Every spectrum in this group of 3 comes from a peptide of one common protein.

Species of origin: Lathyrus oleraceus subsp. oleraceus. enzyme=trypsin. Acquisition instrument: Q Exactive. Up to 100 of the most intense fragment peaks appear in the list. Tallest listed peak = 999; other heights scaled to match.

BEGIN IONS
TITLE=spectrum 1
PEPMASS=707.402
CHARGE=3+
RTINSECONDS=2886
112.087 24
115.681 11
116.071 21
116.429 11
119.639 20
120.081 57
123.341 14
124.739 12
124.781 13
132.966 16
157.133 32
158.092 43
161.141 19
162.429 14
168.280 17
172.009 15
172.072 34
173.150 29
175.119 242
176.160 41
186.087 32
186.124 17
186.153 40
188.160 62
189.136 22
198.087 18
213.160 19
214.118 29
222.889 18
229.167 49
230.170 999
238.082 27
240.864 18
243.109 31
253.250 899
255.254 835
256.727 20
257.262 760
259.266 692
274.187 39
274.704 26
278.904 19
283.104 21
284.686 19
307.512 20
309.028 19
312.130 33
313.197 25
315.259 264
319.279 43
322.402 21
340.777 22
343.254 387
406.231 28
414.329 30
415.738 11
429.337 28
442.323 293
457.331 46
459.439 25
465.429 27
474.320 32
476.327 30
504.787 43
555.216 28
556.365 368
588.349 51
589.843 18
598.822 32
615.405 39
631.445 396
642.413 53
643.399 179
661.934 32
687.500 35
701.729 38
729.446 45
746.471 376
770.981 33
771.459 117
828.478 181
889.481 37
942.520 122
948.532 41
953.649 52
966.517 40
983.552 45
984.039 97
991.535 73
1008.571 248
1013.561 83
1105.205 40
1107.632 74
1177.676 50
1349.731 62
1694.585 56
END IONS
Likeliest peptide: (+229.16)-IVNSQGNAVFDDK(+229.16)VR (confident)
Fragment annotation:
175.119	y1
274.187	y2
631.445	y3
746.471	y4
1008.571	y6
504.787	y6++
1107.632	y7
589.843	y8++
1349.731	y10
889.481	y14++
343.254	b1
442.323	b2
556.365	b3
643.399	b4
771.459	b5
828.478	b6
942.520	b7
1013.561	b8
158.092	y1-NH3
729.446	y4-NH3
991.535	y6-NH3
315.259	a1
414.329	a2
615.405	a4
701.729	parent-NH3+++
243.109	internal-GNA
112.087	imm(R-NH3)
120.081	imm(F)
230.170	intact tag

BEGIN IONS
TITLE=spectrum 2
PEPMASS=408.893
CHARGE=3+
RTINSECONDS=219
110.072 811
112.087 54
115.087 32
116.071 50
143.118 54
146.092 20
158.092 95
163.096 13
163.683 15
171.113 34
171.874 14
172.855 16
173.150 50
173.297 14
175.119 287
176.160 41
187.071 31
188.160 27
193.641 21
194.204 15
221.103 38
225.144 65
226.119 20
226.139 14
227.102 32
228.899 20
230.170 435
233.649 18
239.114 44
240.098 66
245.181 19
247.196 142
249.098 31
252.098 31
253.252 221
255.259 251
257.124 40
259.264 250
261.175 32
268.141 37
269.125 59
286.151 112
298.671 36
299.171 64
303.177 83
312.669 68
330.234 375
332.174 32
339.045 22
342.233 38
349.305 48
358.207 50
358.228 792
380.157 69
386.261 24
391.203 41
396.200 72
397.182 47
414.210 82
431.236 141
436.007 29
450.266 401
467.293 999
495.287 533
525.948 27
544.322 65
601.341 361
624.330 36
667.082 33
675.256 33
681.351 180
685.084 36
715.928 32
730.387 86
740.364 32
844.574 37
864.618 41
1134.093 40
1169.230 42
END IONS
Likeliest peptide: (+229.16)-QHEGLQQR (confident)
Fragment annotation:
175.119	y1
303.177	y2
431.236	y3
544.322	y4
601.341	y5
730.387	y6
358.228	b1
495.287	b2
624.330	b3
312.669	b3++
681.351	b4
158.092	y1-NH3
286.151	y2-NH3
414.210	y3-NH3
332.174	b4-H2O++
330.234	a1
467.293	a2
143.118	internal-GL-CO
171.113	internal-GL
187.071	internal-EG
257.124	internal-QQ
299.171	internal-GLQ
110.072	imm(H)
112.087	imm(R-NH3)
230.170	intact tag

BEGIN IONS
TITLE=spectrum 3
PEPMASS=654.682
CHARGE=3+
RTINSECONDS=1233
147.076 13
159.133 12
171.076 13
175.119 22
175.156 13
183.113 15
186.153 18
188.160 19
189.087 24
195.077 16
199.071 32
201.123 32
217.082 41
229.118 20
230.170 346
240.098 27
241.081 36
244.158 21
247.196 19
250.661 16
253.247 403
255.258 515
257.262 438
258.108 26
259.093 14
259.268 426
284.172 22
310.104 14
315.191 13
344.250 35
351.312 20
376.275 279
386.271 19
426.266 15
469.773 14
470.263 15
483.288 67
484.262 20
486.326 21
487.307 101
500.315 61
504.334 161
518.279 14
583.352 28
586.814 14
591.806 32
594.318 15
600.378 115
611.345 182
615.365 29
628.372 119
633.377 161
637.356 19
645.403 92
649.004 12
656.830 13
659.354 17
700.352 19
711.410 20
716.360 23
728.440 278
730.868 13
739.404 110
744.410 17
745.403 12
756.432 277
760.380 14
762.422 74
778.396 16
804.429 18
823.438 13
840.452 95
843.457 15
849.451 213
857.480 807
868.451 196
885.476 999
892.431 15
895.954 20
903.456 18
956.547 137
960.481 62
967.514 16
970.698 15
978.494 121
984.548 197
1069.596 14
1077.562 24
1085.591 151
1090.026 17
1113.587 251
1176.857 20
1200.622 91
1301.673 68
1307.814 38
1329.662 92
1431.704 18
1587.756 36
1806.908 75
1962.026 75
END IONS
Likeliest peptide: (+229.16)-RGGQQEVESEEQK(+229.16) (confident)
Fragment annotation:
376.275	y1
504.334	y2
633.377	y3
762.422	y4
849.451	y5
978.494	y6
1077.562	y7
760.380	y11++
386.271	b1
500.315	b3
250.661	b3++
628.372	b4
756.432	b5
885.476	b6
984.548	b7
1113.587	b8
1200.622	b9
1329.662	b10
486.326	y2-H2O
487.307	y2-NH3
244.158	y2-NH3++
615.365	y3-H2O
744.410	y4-H2O
960.481	y6-H2O
426.266	b2-NH3
483.288	b3-NH3
611.345	b4-NH3
739.404	b5-NH3
868.451	b6-NH3
967.514	b7-NH3
484.262	b7-NH3++
591.806	b9-H2O++
600.378	a4
728.440	a5
857.480	a6
956.547	a7
1085.591	a8
1301.673	a10
649.004	parent-NH3+++
1962.026	parent
189.087	internal-ES-CO
199.071	internal-ES-H2O
201.123	internal-EV-CO
217.082	internal-ES
229.118	internal-EV
240.098	internal-QE-H2O
241.081	internal-EE-H2O
258.108	internal-QE
259.093	internal-EE
230.170	intact tag

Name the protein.
Cupin type-1 domain-containing protein (KIW84_061704, A0A9D4W4Y0, Pisum sativum).

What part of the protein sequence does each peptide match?
QHEGLQQR (204-211), RGGQQEVESEEQK (219-231), IVNSQGNAVFDDKVR (478-492).

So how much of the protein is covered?
The peptides include 36 of the 572 residues of the protein (6%).